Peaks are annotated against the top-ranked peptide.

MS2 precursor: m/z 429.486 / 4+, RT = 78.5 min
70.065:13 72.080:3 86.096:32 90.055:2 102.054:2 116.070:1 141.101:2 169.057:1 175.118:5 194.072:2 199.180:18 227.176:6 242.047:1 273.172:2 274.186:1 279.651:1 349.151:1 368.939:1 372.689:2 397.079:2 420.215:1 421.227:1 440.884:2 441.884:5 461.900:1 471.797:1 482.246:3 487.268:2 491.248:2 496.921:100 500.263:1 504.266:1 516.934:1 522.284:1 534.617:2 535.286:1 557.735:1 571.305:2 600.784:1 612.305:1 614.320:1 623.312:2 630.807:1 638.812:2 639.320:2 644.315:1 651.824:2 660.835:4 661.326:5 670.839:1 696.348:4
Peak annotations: [(175.118, "y1+ +R"), (274.186, "y2+ +V"), (612.305, "y12++"), (660.835, "y13++ +P"), (696.348, "y14++ +A"), (227.176, "b2+ +II"), (651.824, "y13-H2O++"), (199.180, "a2+"), (70.065, "Imm-P"), (72.080, "Imm-V"), (86.096, "Imm-L/I")]
Leading candidate: IIPAPQGLGLAAAETVR with a calcium ion in place of two protons (+37.947 Da) (unlocalised) (low, 40%); else another sequence or form (low, 60%)

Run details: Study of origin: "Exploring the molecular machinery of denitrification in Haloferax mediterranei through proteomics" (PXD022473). Organism: Haloferax mediterranei ATCC 33500. Conditions of this sample: strain: R-4 (ATCC 33500); material: membrane fraction (detergent micelles); genotype: wild type; treatment: anaerobic with 50 mM nitrate (denitrifying); time: 6 days anaerobic incubation; medium: 20% salt water with 0.5% yeast extract; extract: Triton X-100 solubilised membrane proteins; method: reversed-phase peptide LC, positive ESI QTOF, Auto MS/MS. Cleaved with trypsin. The technique used to fragment the peptides was CID.